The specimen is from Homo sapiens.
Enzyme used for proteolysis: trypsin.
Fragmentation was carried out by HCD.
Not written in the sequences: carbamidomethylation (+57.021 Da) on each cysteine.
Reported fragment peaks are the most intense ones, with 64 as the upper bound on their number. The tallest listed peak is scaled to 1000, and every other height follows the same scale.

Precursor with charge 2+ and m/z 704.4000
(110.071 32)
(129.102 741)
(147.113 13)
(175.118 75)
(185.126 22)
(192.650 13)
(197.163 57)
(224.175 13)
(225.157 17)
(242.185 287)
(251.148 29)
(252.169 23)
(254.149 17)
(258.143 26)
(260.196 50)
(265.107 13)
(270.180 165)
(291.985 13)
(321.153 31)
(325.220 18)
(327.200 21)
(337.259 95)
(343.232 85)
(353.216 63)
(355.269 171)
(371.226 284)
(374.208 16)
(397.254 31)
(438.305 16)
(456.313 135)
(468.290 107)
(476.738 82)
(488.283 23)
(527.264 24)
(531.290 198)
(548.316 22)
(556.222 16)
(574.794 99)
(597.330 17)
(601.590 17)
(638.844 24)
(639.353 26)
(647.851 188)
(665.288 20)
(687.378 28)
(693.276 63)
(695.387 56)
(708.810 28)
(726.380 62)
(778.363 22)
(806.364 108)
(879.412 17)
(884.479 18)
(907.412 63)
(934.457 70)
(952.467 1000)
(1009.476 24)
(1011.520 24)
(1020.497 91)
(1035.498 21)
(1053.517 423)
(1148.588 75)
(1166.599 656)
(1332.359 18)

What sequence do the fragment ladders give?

Since the precursor at m/z 704.4000 has charge 2+, its neutral mass is 1406.785 Da.

y ions, from the C-terminus, starting at water plus a proton (19.018):
y1 147.113: +128.095 = K
y2 260.196: +113.083 = L/I
y3 397.254: +137.058 = H
y4 468.290: +71.036 = A
y5 597.330: +129.040 = E
y6 726.380: +129.050 = E
y8 952.467: +226.087 = a mass that would fit E + P
y9 1053.517: +101.050 = T
y10 1166.599: +113.082 = L/I
Whole peptide (MH+) minus the last y ion: 241.19 = a mass that would fit K + L/I

b series (read from the N-terminus; start 1.007, a proton):
b2 242.185: +241.178 = a mass that would fit K + L/I
b3 355.269: +113.084 = L/I
b4 456.313: +101.044 = T
b? 1148.588: +692.275 = a gap (residues unknown)
Gap from the last b ion to MH+ - H2O: 241.19 = a mass that would fit K + L/I

From these steps alone: <gap 241.178>LT<gap 226.087>EEAHLK. Read L as L or I.

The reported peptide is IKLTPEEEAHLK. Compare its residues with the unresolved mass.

IK accounts for the 241.178 gap (calc. 241.179).
PE accounts for the 226.087 gap (calc. 226.095).
Total: 1406.777 Da calculated, 1406.785 Da from the precursor.

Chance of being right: 90%
Marked peaks: 952.467 is y8, 129.102 is y1-18, 1166.599 is y10, 1053.517 is y9, 242.185 is b2, 647.851 is y11^2+, 355.269 is b3, 456.313 is b4, 468.290 is y4, 574.794 is b10^2+, 337.259 is b3-18, 343.232 is int KLT, 476.738 is y8^2+, 1148.588 is b10, 934.457 is y8-18, 693.276 is int PEEEAH, 726.380 is y6, 695.387 is p-18^2+, 260.196 is y2, 110.071 is immonium H, 397.254 is y3, 251.148 is int HL, 527.264 is y9^2+, 638.844 is y11-18^2+, 1035.498 is y9-18, 325.220 is int KLT-18, 225.157 is b2-17, 597.330 is y5, 556.222 is int PEEEA, 438.305 is b4-18, 224.175 is b2-18, 147.113 is y1